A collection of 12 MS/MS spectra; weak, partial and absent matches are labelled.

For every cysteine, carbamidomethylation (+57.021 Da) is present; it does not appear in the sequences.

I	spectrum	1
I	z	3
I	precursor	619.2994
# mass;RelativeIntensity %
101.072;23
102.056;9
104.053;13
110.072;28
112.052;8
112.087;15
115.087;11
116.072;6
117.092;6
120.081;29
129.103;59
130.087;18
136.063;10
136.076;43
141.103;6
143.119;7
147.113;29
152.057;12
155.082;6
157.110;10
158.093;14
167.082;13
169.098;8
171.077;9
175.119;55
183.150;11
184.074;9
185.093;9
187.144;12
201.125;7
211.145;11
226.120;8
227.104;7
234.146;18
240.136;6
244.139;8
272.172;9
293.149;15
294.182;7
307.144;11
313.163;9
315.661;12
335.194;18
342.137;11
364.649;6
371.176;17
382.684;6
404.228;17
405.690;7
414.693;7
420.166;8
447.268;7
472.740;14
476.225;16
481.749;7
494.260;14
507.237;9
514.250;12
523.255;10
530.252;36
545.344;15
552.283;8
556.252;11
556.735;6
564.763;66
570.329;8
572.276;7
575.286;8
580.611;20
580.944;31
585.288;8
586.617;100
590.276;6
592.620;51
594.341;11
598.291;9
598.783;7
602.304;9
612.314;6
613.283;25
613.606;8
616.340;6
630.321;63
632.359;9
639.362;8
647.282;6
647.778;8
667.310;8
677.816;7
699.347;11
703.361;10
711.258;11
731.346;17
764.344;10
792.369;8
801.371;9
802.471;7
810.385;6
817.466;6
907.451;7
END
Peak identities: 101.07: imm(Q), 110.07: imm(H), 112.09: imm(R-NH3), 129.10: y1-H2O, 130.09: y1-NH3, 136.08: imm(Y), 147.11: y1, 234.15: y2, 244.14: b2, 307.14: b5-H3PO4 2+, 313.16: b3-H3PO4, 335.19: y3, 371.18: b6-H3PO4 2+, 414.69: b7-H3PO4 2+, 420.17: b6 2+, 476.23: b4-H3PO4, 507.24: b9-H3PO4 2+, 613.28: p-H2O 3+, 632.36: y6, 647.28: b11-H2O 2+, 647.78: b11-H2O 2+ isotope, 711.26: b5, 802.47: y8
Shortlist: {"RSS[+79.9663]YHQSQGLSPLTSK": "medium", "RS[+79.9663]SYHQSQGLSPLTSK": "very low"}
The site of the modification is ambiguous.
Protein match: non-specific serine/threonine protein kinase (stk-6, V5IQF9)
Protein positions: 639-654
Protein's organism: Neurospora crassa
Precursor neutral mass: 1854.876 Da

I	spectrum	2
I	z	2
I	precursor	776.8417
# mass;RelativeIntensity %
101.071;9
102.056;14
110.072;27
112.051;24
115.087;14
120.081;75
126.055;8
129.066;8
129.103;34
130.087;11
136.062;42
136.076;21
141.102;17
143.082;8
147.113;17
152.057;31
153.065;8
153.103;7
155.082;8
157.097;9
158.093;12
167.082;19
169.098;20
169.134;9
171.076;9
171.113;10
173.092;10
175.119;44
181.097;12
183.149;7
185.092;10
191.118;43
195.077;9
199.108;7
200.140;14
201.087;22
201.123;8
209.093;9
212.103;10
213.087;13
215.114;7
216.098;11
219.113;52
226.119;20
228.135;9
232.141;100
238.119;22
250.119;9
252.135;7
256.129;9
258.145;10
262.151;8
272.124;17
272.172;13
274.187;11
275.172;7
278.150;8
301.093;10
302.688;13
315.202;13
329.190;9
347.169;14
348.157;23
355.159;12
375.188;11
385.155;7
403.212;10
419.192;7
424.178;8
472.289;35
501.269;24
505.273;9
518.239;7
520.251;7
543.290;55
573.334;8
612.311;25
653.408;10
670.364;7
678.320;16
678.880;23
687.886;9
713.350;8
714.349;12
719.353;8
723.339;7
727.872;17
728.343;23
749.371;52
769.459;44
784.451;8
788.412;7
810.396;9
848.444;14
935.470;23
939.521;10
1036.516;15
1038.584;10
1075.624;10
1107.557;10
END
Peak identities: 102.06: imm(E), 110.07: imm(H), 120.08: imm(F), 158.09: y1-NH3, 175.12: y1, 191.12: a2, 215.11: y2-NH3, 219.11: b2, 232.14: y2, 272.12: internal AEA, 347.17: y3, 348.16: b3, 375.19: y7-H3PO4 2+, 419.19: b4, 424.18: y7 2+, 543.29: y5, 612.31: y6-H3PO4, 749.37: y7-H3PO4, 848.44: y8-H3PO4, 935.47: y9-H3PO4, 1036.52: y10-H3PO4, 1107.56: y11-H3PO4
Shortlist: {"FAEATSVHS[+79.9663]PVDGR": "high"}
Molecular formula: C63H98N19O25P
Monoisotopic mass: 1551.6719 Da
Share of listed intensity explained: 39%
Cleavages seen: 8 of 13
Protein match: Hyphal anastamosis-8 protein (ham-8, Q7SEK3)
Protein positions: 47-60
Protein's organism: Neurospora crassa
Precursor neutral mass: 1551.669 Da
Order not fixed by the main ion series: F1-A2, T5-V7, H8-S9, P10-V11

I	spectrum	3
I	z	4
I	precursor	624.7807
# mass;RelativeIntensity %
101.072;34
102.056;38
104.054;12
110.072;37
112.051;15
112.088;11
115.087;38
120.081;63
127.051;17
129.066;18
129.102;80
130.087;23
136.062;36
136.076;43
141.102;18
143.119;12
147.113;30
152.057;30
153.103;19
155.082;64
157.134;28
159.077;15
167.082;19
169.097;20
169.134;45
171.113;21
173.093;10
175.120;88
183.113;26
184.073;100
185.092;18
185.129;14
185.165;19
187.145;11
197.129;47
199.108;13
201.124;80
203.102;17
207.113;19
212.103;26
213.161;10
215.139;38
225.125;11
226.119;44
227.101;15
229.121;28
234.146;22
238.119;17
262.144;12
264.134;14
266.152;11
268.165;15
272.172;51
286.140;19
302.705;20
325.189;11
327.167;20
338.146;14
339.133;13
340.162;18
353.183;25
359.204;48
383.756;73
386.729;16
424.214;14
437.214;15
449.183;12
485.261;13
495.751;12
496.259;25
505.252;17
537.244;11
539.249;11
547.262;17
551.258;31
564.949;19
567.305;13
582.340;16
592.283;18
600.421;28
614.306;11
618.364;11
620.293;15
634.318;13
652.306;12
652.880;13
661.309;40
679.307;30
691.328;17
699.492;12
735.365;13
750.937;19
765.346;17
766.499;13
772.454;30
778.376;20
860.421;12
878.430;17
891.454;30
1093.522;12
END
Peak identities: 101.07: a1, 104.05: imm(M), 110.07: imm(H), 112.09: imm(R-NH3), 175.12: y1, 359.20: y3, 496.26: y4, 547.26: y10 2+, 567.31: y5, 652.31: y12-H2O 2+, 661.31: y12 2+, 860.42: y8-H2O, 878.43: y8, 1093.52: y10
Shortlist: {"QSSAQPQT[+79.9663]PGLPMTNSSHAHPSR": "low", "QS[+79.9663]SAQPQTPGLPMTNSSHAHPSR": "very low", "QSS[+79.9663]AQPQTPGLPMTNSSHAHPSR": "very low"}
The site of the modification is ambiguous.
Protein match: PHD transcription factor (NCU01238, Q1K818)
Protein positions: 1561-1583
Protein's organism: Neurospora crassa
Precursor neutral mass: 2495.094 Da

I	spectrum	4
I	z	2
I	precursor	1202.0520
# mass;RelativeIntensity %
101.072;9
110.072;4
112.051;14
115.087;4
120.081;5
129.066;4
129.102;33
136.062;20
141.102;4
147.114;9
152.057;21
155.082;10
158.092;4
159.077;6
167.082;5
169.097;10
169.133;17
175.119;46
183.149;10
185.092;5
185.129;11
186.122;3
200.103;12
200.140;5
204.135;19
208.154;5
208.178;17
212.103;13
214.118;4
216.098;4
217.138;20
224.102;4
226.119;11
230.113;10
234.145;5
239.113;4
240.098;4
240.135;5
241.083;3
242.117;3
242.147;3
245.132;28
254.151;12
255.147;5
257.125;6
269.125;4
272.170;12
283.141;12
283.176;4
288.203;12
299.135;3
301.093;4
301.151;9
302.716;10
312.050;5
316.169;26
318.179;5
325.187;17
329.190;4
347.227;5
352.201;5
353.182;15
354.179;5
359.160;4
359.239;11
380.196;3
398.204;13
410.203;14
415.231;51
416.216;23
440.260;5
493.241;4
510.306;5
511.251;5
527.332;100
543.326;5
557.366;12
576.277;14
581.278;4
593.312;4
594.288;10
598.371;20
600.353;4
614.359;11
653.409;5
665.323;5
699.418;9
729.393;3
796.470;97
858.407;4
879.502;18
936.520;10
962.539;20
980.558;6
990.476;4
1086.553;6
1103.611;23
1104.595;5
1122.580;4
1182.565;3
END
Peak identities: 101.07: a1, 158.09: y1-NH3, 175.12: y1, 200.10: b2, 239.11: b3-H2O, 240.10: b3-NH3, 240.14: internal APA, 257.13: b3, 288.20: y2, 352.20: b4-H2O, 353.18: b4-NH3, 359.24: y3, 410.20: b5-NH3, 510.31: y5-NH3, 511.25: b6-NH3, 527.33: y5, 598.37: y6, 699.42: y7, 796.47: y8, 879.50: y9-H3PO4, 980.56: y10-H3PO4
Shortlist: {"QAGLGTT[+79.9663]ASNTSGVTT[+79.9663]PTAPAAIR": "low", "QAGLGTTAS[+79.9663]NTSGVTT[+79.9663]PTAPAAIR": "very low", "QAGLGTTASNTS[+79.9663]GVTT[+79.9663]PTAPAAIR": "very low", "QAGLGT[+79.9663]TASNTSGVTT[+79.9663]PTAPAAIR": "very low"}
The site of the modification is ambiguous.
Protein match: Serine/threonine protein kinase (stk-46, V5IPB8)
Protein positions: 150-173
Protein's organism: Neurospora crassa
Precursor neutral mass: 2402.089 Da

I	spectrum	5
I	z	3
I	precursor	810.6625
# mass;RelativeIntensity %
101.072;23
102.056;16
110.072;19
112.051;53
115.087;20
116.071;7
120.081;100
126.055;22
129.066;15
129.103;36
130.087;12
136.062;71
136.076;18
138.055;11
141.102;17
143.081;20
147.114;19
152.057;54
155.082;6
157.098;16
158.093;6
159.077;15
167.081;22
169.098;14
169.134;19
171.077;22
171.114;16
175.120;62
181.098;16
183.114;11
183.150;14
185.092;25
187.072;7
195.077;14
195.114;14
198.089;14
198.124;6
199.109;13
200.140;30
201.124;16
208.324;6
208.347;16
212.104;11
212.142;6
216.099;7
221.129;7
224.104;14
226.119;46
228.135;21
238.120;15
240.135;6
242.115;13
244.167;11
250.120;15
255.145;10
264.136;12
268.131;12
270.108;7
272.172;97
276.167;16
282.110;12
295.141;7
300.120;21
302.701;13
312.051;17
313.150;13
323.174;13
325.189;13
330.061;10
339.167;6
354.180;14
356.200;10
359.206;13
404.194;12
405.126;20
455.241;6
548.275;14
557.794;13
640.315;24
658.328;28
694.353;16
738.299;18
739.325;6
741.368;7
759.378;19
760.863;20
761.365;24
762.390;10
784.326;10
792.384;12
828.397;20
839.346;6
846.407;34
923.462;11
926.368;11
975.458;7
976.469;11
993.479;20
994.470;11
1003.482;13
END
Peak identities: 101.07: a2, 120.08: imm(F), 129.07: b2, 158.09: y1-NH3, 175.12: y1, 198.09: b3-H2O, 216.10: b3, 255.15: y2-NH3, 272.17: y2, 282.11: internal PSD-H2O, 295.14: b4-H2O, 300.12: internal PSD, 313.15: b4, 359.21: y3, 455.24: y4-H2O, 640.32: y6-H2O, 658.33: y6, 741.37: y7-H2O, 759.38: y7, 828.40: y8-H2O, 846.41: y8, 975.46: y9-H2O, 993.48: y9
Shortlist: {"GASPSDFGT[+79.9663]PTS[+79.9663]ATFSTGQNSPR": "very low", "GASPSDFGT[+79.9663]PTSAT[+79.9663]FSTGQNSPR": "very low", "GASPSDFGT[+79.9663]PT[+79.9663]SATFSTGQNSPR": "very low", "GAS[+79.9663]PSDFGT[+79.9663]PTSATFSTGQNSPR": "very low"}
The site of the modification is ambiguous.
Precursor neutral mass: 2428.966 Da

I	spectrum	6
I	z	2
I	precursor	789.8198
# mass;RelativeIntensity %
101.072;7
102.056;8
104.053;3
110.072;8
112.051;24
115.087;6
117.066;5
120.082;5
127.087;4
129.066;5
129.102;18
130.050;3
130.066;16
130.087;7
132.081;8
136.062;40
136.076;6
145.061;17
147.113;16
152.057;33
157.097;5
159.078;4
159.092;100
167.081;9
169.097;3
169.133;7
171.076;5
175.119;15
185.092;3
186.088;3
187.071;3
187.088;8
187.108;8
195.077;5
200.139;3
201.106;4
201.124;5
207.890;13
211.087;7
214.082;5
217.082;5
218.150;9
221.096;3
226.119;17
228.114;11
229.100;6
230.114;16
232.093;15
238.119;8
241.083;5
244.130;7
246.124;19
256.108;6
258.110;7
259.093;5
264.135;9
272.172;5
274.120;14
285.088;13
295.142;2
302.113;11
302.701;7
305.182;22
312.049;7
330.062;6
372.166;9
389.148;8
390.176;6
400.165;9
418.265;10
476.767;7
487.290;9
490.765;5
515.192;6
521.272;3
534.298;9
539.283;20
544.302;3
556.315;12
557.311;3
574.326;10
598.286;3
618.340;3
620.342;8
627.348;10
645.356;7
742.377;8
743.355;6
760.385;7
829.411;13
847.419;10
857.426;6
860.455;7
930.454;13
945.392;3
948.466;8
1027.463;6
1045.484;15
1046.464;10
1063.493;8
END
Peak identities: 117.07: a2, 129.10: y1-H2O, 130.09: y1-NH3, 145.06: b2, 147.11: y1, 159.09: imm(W), 200.14: y2-H2O, 201.12: y2-NH3, 214.08: b3-H2O, 218.15: y2, 232.09: b3, 305.18: y3, 389.15: internal SWD, 400.17: b4-H2O, 418.27: y4, 487.29: y5-H3PO4, 515.19: b5-H2O, 645.36: y7-H3PO4, 760.39: y8-H3PO4, 847.42: y9-H3PO4, 945.39: y9, 948.47: y10-H3PO4, 1063.49: y11-H3PO4
Shortlist: {"SGSWDTSDASS[+79.9663]LSAK": "medium", "SGSWDTSDAS[+79.9663]SLSAK": "very low"}
The site of the modification is ambiguous.
Protein match: DUF6604 domain-containing protein (NCU17105, V5IKP8)
Protein positions: 40-54
Protein's organism: Neurospora crassa
Precursor neutral mass: 1577.625 Da

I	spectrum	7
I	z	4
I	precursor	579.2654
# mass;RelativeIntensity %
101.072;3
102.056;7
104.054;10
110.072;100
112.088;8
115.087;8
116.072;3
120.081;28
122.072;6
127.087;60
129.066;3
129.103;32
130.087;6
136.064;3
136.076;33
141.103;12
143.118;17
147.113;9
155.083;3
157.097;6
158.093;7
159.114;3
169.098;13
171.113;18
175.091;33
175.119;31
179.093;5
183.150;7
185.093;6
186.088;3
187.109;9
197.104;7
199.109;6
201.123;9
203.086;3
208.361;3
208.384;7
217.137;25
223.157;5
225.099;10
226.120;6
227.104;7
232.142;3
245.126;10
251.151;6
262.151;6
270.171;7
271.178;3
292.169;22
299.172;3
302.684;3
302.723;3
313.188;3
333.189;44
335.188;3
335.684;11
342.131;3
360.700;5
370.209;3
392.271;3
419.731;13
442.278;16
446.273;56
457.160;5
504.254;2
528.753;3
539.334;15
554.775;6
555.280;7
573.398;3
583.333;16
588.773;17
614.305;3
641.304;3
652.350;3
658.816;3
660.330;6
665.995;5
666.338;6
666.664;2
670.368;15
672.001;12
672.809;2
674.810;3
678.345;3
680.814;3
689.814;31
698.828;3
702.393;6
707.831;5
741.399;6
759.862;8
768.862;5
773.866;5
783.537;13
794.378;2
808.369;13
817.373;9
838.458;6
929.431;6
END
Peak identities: 102.06: imm(E), 104.05: imm(M), 110.07: imm(H), 112.09: imm(R-NH3), 127.09: internal PG-CO, 141.10: internal PA-CO, 155.08: internal PG, 158.09: y1-NH3, 169.10: internal PA, 175.09: a2, 175.12: y1, 197.10: internal SH-CO, 199.11: internal PE-CO, 203.09: b2, 223.16: internal HL-CO, 225.10: internal SH, 227.10: internal PE, 245.13: y2-NH3, 251.15: internal HL, 262.15: y2, 292.17: y5 2+, 333.19: y3, 335.68: y6 2+, 342.13: internal PED, 419.73: y8 2+, 446.27: y4, 457.16: internal PEDD, 554.78: p-H3PO4 4+, 583.33: y5, 652.35: y6-H2O, 670.37: y6, 689.81: b13-H3PO4 2+, 741.40: y7, 773.87: b15-H3PO4 2+, 817.37: b16-H3PO4 2+, 838.46: y8
Shortlist: {"AMPEDDRRPPGSS[+79.9663]PASHLASR": "medium", "AMPEDDRRPPGS[+79.9663]SPASHLASR": "very low"}
The site of the modification is ambiguous.
Protein match: Uncharacterized protein (NCU04750, Q7S6A3)
Protein positions: 465-485
Protein's organism: Neurospora crassa
Precursor neutral mass: 2313.032 Da

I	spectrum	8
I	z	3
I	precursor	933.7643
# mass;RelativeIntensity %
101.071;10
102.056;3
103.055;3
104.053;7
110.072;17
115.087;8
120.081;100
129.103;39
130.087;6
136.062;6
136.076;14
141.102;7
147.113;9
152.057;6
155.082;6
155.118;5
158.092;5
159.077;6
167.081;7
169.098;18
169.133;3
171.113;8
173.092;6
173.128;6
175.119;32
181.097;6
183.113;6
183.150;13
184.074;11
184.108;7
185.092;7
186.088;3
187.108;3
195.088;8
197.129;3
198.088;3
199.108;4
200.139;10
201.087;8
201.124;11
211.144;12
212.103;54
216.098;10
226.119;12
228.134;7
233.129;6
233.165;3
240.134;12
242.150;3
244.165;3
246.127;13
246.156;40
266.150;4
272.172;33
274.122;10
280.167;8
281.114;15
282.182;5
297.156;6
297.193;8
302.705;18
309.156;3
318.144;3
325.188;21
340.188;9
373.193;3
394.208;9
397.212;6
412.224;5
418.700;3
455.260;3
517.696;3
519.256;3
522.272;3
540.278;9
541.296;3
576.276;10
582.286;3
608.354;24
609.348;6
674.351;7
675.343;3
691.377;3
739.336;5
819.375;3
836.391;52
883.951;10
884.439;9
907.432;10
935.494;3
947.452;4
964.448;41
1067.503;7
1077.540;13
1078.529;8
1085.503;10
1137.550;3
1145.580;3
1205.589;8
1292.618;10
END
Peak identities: 101.07: imm(Q), 104.05: imm(M), 110.07: imm(H), 136.08: imm(Y), 158.09: y1-NH3, 175.12: y1, 181.10: y3 2+, 195.09: b2, 216.10: y4-NH3 2+, 226.12: internal GAP, 242.15: internal LGA, 246.16: y2, 318.14: internal PYG, 325.19: internal IPN, 418.70: y8 2+, 519.26: y5, 540.28: internal PNISQ, 576.28: y6, 739.34: y7, 819.38: y8-NH3, 836.39: y8, 907.43: y9, 964.45: y10, 1077.54: y11, 1085.50: b11-H3PO4, 1205.59: y12, 1292.62: y13
Shortlist: {"GHSKSMSTSS[+79.9663]IPNISQLGAPYGASDAR": "very low", "GHSKS[+79.9663]MSTSSIPNISQLGAPYGASDAR": "very low", "GHS[+79.9663]KSMSTSSIPNISQLGAPYGASDAR": "very low", "GHSKSMS[+79.9663]TSSIPNISQLGAPYGASDAR": "very low"}
The site of the modification is ambiguous.
Precursor neutral mass: 2798.271 Da

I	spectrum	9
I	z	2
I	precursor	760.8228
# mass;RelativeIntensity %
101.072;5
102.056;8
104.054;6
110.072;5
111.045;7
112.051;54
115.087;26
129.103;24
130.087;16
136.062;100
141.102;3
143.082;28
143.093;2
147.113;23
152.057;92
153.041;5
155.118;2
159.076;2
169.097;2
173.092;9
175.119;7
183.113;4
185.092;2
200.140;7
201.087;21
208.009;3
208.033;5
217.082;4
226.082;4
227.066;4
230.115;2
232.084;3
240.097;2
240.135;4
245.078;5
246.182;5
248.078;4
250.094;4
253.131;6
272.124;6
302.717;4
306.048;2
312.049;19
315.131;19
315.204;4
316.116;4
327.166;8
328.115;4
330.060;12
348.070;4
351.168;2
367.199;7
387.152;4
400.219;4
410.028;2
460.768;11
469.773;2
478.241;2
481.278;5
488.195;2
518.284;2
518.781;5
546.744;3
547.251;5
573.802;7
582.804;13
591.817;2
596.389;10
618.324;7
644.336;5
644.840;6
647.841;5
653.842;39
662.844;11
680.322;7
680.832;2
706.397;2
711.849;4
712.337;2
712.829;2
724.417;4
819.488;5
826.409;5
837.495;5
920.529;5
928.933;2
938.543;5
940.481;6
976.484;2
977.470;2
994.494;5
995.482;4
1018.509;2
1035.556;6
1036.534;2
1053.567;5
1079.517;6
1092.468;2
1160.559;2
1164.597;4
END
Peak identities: 102.06: imm(E), 115.09: a2, 129.10: y1-H2O, 130.09: y1-NH3, 143.08: b2, 147.11: y1, 246.18: y2, 272.12: b3, 315.20: y3-H3PO4, 387.15: b4, 488.20: b5, 826.41: b8-H3PO4
Shortlist: {"AAEDTIS[+79.9663]RPSS[+79.9663]VK": "very low", "AAEDTIS[+79.9663]RPS[+79.9663]SVK": "very low", "AAEDT[+79.9663]ISRPSS[+79.9663]VK": "very low", "AAEDT[+79.9663]ISRPS[+79.9663]SVK": "very low"}
The site of the modification is ambiguous.
Protein match: Oxysterol binding protein (NCU10715, V5ILF2)
Protein positions: 141-153
Protein's organism: Neurospora crassa
Precursor neutral mass: 1519.631 Da

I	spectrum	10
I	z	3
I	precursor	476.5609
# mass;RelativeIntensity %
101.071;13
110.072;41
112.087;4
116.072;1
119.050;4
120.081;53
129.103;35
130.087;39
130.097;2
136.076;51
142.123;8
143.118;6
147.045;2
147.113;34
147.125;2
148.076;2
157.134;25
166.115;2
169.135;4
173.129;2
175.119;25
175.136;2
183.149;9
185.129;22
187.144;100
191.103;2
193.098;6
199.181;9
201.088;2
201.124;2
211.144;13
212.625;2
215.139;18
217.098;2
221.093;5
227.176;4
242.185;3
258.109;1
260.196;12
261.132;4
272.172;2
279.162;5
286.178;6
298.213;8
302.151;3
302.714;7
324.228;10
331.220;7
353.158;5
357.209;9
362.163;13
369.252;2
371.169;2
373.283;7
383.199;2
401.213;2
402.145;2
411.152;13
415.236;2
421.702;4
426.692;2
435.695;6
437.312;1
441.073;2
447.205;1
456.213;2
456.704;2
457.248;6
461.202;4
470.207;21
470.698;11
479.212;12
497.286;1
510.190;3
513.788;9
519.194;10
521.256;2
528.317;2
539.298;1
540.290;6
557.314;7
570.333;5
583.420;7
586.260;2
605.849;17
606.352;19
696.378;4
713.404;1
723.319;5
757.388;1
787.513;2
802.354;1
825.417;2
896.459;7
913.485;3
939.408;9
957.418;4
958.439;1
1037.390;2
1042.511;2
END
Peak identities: 110.07: imm(H), 112.09: imm(R-NH3), 120.08: imm(F), 129.10: y1-H2O, 130.09: y1-NH3, 147.11: y1, 173.13: internal SL-CO, 187.14: y3 2+, 191.10: b3 2+, 199.18: internal LL-CO, 201.12: internal SL, 227.18: internal LL, 242.19: y2-H2O, 260.20: y2, 261.13: b5-H3PO4 2+, 362.16: b7-H3PO4 2+, 373.28: y3, 402.15: b7-H2O 2+, 411.15: b7 2+, 435.70: b8-H3PO4 2+, 479.21: b9-H3PO4 2+, 519.19: b9-H2O 2+, 521.26: b5-H3PO4, 723.32: b7-H3PO4, 957.42: b9-H3PO4, 958.44: y8-H2O, 1037.39: b9-H2O
Shortlist: {"HSRAS[+79.9663]SDFSLLK": "low", "HS[+79.9663]RASSDFSLLK": "very low", "HSRASS[+79.9663]DFSLLK": "very low"}
The site of the modification is ambiguous.
Protein match: Ras guanyl-nucleotide exchange factor RasGEF (NCU01782, Q7RYJ8)
Protein positions: 494-505
Protein's organism: Neurospora crassa
Precursor neutral mass: 1426.661 Da

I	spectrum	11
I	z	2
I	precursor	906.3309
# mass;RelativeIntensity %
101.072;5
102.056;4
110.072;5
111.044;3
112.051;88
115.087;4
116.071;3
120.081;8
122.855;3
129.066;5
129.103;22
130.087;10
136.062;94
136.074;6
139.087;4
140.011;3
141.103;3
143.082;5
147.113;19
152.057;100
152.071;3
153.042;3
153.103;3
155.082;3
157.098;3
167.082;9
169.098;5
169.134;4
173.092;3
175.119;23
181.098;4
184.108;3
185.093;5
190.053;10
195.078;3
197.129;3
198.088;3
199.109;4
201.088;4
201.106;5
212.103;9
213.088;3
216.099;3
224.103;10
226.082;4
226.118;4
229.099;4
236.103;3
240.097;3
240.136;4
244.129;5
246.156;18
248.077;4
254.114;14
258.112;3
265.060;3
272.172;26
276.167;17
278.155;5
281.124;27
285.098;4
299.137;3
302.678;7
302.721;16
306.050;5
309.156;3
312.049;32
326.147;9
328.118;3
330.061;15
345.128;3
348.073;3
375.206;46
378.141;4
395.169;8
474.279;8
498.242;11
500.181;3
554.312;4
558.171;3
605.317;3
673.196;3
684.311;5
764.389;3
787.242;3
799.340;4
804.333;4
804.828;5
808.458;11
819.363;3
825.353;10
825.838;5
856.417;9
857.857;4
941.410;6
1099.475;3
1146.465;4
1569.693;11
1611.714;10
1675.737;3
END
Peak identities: 110.07: imm(H), 140.01: a1, 167.08: b2-H3PO4, 175.12: y1, 246.16: y2, 254.11: b3-H3PO4, 265.06: b2, 498.24: y4, 500.18: b5-H3PO4, 684.31: y6, 799.34: y7, 941.41: y9, 1099.48: y11
Shortlist: {"S[+79.9663]PSMDDSAAADADHDAR": "fairly high"}
Molecular formula: C66H103N22O34PS
Monoisotopic mass: 1810.6465 Da
Share of listed intensity explained: 11%
Cleavages seen: 8 of 16
Protein match: GTPase-activating protein GYP5 (NCU08499, Q7RUP0)
Protein positions: 102-118
Protein's organism: Neurospora crassa
Precursor neutral mass: 1810.647 Da
Order not fixed by the main ion series: S1-P2, S3-D6, S7-A8, A12-D13, H14-D15

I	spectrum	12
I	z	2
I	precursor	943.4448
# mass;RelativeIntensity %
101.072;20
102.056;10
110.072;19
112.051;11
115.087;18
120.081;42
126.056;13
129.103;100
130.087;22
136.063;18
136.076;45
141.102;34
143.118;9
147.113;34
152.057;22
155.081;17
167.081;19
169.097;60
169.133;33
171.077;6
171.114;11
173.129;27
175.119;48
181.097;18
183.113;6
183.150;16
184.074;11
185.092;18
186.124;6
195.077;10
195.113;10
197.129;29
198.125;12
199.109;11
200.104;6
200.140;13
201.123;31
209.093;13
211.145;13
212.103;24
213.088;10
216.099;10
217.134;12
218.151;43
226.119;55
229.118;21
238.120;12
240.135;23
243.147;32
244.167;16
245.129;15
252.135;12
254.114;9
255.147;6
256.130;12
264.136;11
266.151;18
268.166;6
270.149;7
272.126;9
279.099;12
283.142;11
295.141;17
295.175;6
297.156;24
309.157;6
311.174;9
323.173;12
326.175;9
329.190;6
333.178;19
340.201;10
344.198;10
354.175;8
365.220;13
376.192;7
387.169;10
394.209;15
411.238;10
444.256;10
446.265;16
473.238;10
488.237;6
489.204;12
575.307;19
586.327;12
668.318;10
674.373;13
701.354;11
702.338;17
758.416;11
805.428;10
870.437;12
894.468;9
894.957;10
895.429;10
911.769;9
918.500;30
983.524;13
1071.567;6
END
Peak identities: 101.07: imm(Q), 102.06: imm(E), 120.08: imm(F), 129.10: y1-H2O, 130.09: y1-NH3, 147.11: y1, 200.14: y2-H2O, 201.12: y2-NH3, 218.15: y2, 226.12: b2-NH3, 243.15: b2, 333.18: y3, 344.20: internal PFV, 376.19: internal FVE, 411.24: b4-H3PO4, 446.27: y4, 575.31: y5, 586.33: internal PFVEL, 674.37: y6, 701.35: internal PFVELD, 870.44: b8-H3PO4, 894.47: p-H3PO4 2+, 918.50: y8
Shortlist: {"KNS[+79.9663]VTTEQPFVELDAK": "low", "KNSVTT[+79.9663]EQPFVELDAK": "very low", "KNSVT[+79.9663]TEQPFVELDAK": "very low"}
The site of the modification is ambiguous.
Protein match: HECT-type E3 ubiquitin transferase (NCU06756, V5IPD6)
Protein positions: 552-567
Protein's organism: Neurospora crassa
Precursor neutral mass: 1884.875 Da

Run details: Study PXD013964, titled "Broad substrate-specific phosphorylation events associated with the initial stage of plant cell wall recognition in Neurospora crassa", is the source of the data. Organism of origin: Neurospora crassa. Proteolysis was carried out with trypsin. The peptides were measured on Q Exactive.